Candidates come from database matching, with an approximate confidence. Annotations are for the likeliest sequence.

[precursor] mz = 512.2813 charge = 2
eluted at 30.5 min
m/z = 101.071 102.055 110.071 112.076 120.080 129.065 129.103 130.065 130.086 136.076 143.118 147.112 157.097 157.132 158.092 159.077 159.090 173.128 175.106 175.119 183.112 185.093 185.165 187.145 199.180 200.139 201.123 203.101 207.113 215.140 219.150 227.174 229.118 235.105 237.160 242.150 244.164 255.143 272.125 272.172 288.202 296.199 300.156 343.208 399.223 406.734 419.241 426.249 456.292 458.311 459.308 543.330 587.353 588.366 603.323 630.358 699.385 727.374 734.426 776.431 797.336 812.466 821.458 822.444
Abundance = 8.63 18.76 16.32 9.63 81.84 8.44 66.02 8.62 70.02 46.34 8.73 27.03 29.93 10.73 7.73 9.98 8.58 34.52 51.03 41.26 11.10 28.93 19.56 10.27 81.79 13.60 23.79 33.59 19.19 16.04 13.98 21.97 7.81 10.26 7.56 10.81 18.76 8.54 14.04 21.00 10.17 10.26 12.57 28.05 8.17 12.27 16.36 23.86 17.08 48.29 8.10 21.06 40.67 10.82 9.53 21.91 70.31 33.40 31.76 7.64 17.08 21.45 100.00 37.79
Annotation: y1 (175.12); y2 (288.20); y4 (458.31); y5 (587.35); y6 (734.43); y7 (821.46); b2 (203.10); y1-NH3 (158.09); b2-H2O (185.09); b3-H2O (272.13); a2 (175.11); EGI internal (300.16); immonium E (102.06); immonium F (120.08)
Top hit: TTSFEGIIR (high)
Backbone bonds with an ion: 6 of 8
Protein: At5g10830 (At5g10830, Q9LEV6)
Position in protein: 200-208
Measured neutral mass: 1022.548 Da
Residues whose order the peaks leave open: G6-I7

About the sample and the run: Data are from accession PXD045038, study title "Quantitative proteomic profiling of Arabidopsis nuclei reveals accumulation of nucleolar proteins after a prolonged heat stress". Organism of origin: Arabidopsis thaliana. Sample conditions: strain: Col-0; material: seedling nuclei; time: 15-day-old seedlings; medium: MS medium with 1% sucrose; extract: nuclear protein extract. Proteolysis was carried out with trypsin. Note that the instrument was Q Exactive Plus.